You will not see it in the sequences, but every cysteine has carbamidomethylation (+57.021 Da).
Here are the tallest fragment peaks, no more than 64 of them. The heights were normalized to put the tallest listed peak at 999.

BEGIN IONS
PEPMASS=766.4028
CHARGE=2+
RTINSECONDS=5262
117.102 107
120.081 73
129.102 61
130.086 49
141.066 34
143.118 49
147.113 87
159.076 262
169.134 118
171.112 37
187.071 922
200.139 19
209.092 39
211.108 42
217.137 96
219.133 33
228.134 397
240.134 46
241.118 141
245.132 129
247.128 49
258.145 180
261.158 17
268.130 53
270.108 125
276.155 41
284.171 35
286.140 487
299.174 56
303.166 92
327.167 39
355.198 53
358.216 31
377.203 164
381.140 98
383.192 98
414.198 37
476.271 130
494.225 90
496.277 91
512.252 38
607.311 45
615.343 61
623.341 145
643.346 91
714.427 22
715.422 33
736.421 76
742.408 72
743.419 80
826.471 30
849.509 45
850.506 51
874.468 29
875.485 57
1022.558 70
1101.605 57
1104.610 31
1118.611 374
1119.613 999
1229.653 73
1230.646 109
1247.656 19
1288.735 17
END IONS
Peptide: DAVQPGDLLFVTEK (very strong, 99%)
Formula: C69H110N16O23
Measured neutral mass: 1530.791 Da
Order taken from the database: D1-A2, P5-D7
Fragment annotation:
imm(F): 120.08
y1-H2O: 129.10
y1-NH3: 130.09
AV-CO internal: 143.12
y1: 147.11
a2: 159.08
AV internal: 171.11
b2: 187.07
VQ-CO internal: 200.14
VQ internal: 228.13
a3: 258.15
LF internal: 261.16
b3-H2O: 268.13
PGD internal: 270.11
y2: 276.16
b3: 286.14
AVQ internal: 299.17
y3: 377.20
PGDL internal: 383.19
b4: 414.20
y4: 476.27
b5-NH3: 494.23
PGDLL internal: 496.28
y5: 623.34
PGDLLF internal: 643.35
y6: 736.42
y7: 849.51
y10: 1118.61

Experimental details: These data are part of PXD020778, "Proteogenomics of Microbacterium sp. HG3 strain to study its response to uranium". Sample from Microbacterium sp. Protease used: trypsin. Note that the instrument was Q Exactive HF.